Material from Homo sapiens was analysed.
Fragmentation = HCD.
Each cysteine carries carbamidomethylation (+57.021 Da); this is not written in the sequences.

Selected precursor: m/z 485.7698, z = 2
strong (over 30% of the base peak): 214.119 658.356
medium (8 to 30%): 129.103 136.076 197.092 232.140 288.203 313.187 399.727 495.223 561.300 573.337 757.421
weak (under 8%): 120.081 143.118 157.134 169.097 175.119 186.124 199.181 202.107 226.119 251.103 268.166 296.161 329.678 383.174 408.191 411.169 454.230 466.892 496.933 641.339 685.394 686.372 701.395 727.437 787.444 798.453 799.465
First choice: VNVPTLDGR, 0.99
Modifications: none | Matched intensity: 61% | Bonds covered: 5 of 8 | Species: Homo sapiens | Measured neutral mass: 969.525 Da | Residues the ladder does not order: V1-N2, T5-D7
Marked peaks: y1 at 175.119 | y2 at 232.140 | y5 at 561.300 | y6 at 658.356 | y6(2+) at 329.678 | y7 at 757.421 | b2 at 214.119 | b3 at 313.187 | b2-NH3 at 197.092 | b3-NH3 at 296.161 | a2 at 186.124